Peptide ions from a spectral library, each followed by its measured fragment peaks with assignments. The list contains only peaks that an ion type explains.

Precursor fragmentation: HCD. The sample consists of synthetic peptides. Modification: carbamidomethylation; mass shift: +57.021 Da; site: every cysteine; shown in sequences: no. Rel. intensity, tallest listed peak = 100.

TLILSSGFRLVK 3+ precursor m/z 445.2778
{120.0808, 6%} (immonium F);
{129.1022, 7%} (y1-H2O);
{130.0865, 3%} (y1-NH3);
{147.1128, 9%} (y1);
{173.1286, 3%} (int LS-CO);
{187.1439, 100%} (a2);
{199.1803, 35%} (int LI-CO);
{201.1227, 4%} (int LS);
{215.1387, 36%} (b2);
{227.1753, 19%} (int LI);
{246.1812, 1%} (y2);
{314.2070, 2%} (int ILS);
{328.2247, 4%} (b3);
{403.7478, 6%} (y7^2);
{438.2583, 2%} (y8-H2O^2);
{447.2632, 30%} (y8^2);
{494.7971, 4%} (y9-H2O^2);
{503.8053, 58%} (y9^2);
{551.3455, 6%} (y10-H2O^2);
{560.3474, 79%} (y10^2);
{616.8867, 6%} (y11^2);
{662.4280, 2%} (y5);
{719.4551, 7%} (y6);
{806.4866, 12%} (y7);
{893.5196, 47%} (y8);
{1006.6044, 8%} (y9)
Confidence: 99%

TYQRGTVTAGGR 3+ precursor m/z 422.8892
{112.0868, 10%} (immonium R-NH3);
{136.0757, 46%} (immonium Y);
{145.0972, 15%} (int TA-CO);
{158.0923, 31%} (y1-NH3);
{173.0921, 11%} (int TA);
{175.1189, 29%} (y1);
{215.1137, 13%} (y2-NH3);
{232.1411, 5%} (y2);
{237.1231, 100%} (a2);
{265.1184, 5%} (b2);
{272.1350, 26%} (y3-NH3);
{285.1669, 6%} (int QR);
{289.1614, 57%} (y3);
{343.1722, 11%} (y4-NH3);
{360.1985, 74%} (y4);
{437.7451, 8%} (y9^2);
{443.2354, 13%} (y5-H2O);
{444.2211, 7%} (y5-NH3);
{461.2461, 87%} (y5);
{492.7701, 14%} (y10-H2O^2);
{493.2656, 16%} (y10-NH3^2);
{501.7752, 51%} (y10^2);
{542.3046, 6%} (y6-H2O);
{549.2781, 5%} (b4);
{560.3146, 15%} (y6);
{574.3037, 5%} (y11-H2O^2);
{578.3034, 6%} (a5);
{583.3068, 28%} (y11^2);
{588.2885, 7%} (b5-H2O);
{606.2996, 9%} (b5);
{679.3521, 28%} (a6);
{689.3367, 17%} (b6-H2O);
{707.3458, 19%} (b6);
{718.3835, 20%} (y8);
{778.4186, 17%} (a7);
{806.4176, 6%} (b7)
Confidence: 99%

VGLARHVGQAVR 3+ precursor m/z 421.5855
{110.0713, 6%} (immonium H);
{112.0866, 2%} (immonium R-NH3);
{129.1022, 39%} (a2);
{143.1184, 4%} (int GL-CO);
{157.0964, 5%} (b2);
{158.0920, 3%} (y1-NH3);
{171.1125, 2%} (int GL);
{175.1190, 16%} (y1);
{257.1613, 2%} (y2-NH3);
{274.1869, 46%} (y2);
{317.6930, 2%} (b6^2);
{345.2203, 4%} (y3);
{369.5569, 2%} (y10^3);
{383.7205, 2%} (y7^2);
{388.5617, 3%} (y11^3);
{393.2323, 3%} (int RHV);
{398.2533, 3%} (int GLAR);
{473.2815, 3%} (y4);
{488.7722, 2%} (y9-NH3^2);
{497.2883, 16%} (y9^2);
{530.3034, 19%} (y5);
{553.8293, 17%} (y10^2);
{573.8273, 11%} (y11-NH3^2);
{582.3410, 100%} (y11^2);
{606.3784, 2%} (a6);
{629.3765, 5%} (y6);
{634.3773, 8%} (b6);
{766.4343, 5%} (y7);
{989.5585, 3%} (b10)
Confidence: 99%

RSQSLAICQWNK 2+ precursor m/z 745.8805
{101.0710, 6%} (immonium Q);
{129.1023, 67%} (y1-H2O);
{130.0863, 19%} (y1-NH3);
{133.0429, 26%} (immonium C(cam));
{147.1128, 23%} (y1);
{159.0916, 100%} (immonium W);
{243.1456, 6%} (y2-H2O);
{244.1285, 21%} (y2-NH3);
{261.1554, 52%} (y2);
{274.1195, 6%} (int IC);
{289.0962, 34%} (int CQ);
{301.1296, 5%} (int WN);
{322.1794, 9%} (b6^2);
{372.1998, 6%} (b3);
{378.7218, 7%} (b7^2);
{430.2115, 7%} (y3-NH3);
{447.2352, 22%} (y3);
{459.2291, 11%} (b4);
{475.1752, 6%} (int CQW);
{544.3200, 17%} (a5);
{558.2664, 7%} (y4-NH3);
{572.3130, 25%} (b5);
{615.3575, 25%} (a6);
{615.8052, 7%} (b10^2);
{626.3246, 15%} (b6-NH3);
{643.3514, 85%} (b6);
{728.4430, 67%} (a7);
{735.3242, 10%} (y5);
{737.3713, 15%} (precursor-NH3^2);
{739.4072, 7%} (b7-NH3);
{756.4360, 86%} (b7);
{888.4705, 23%} (a8);
{899.4471, 5%} (b8-NH3);
{916.4667, 42%} (b8);
{1016.5299, 68%} (a9);
{1027.5017, 7%} (b9-NH3);
{1044.5251, 63%} (b9);
{1316.6522, 7%} (y11-H2O);
{1344.6504, 9%} (b11)
Confidence: 99%